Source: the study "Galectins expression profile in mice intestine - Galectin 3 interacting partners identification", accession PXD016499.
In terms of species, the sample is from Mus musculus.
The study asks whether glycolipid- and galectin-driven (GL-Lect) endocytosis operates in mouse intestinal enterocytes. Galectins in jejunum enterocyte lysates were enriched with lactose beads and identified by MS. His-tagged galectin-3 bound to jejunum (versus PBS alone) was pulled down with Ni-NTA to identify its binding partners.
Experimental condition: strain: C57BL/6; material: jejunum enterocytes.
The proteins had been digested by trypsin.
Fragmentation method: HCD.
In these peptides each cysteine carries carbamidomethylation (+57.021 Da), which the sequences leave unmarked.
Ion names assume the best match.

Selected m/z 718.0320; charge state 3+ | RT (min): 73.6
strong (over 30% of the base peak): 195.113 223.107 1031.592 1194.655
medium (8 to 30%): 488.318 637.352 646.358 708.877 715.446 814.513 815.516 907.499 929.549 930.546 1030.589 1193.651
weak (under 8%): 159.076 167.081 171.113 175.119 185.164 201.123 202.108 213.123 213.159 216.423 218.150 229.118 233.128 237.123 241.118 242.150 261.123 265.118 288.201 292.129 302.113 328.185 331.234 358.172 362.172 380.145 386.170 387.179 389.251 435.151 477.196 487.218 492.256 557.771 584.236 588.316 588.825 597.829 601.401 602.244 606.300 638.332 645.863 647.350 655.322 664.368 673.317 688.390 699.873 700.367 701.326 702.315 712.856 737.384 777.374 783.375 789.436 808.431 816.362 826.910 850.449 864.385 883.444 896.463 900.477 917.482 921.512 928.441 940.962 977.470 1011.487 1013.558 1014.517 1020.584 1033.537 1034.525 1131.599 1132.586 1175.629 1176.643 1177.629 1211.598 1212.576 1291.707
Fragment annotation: y2 218.150, y8 864.385, y9 977.470, y10 2+ 557.771, y11 1211.598, y11 2+ 606.300, y13 2+ 712.856, y14 2+ 777.374, y15 2+ 826.910, y16 2+ 883.444, y17 2+ 940.962, b2 159.076, b11 1175.629, b11 2+ 588.316, y2-NH3 201.123
Putative IDs:
* SALDLVEVNPHLATSEEEAK: strong
Theoretical neutral mass: 2151.0695 Da | Precursor error: +2.1 ppm | Cleavages seen: 11 of 19 | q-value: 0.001 | Source protein: Arginase-2, mitochondrial (Arg2, O08691) | Position in protein: 290-309 | Taxon: Mus musculus | Peptide ends: one end was not made by the enzyme | Order not shown by the fragments: S1-A2, V8-N9, A13-E18, A19-K20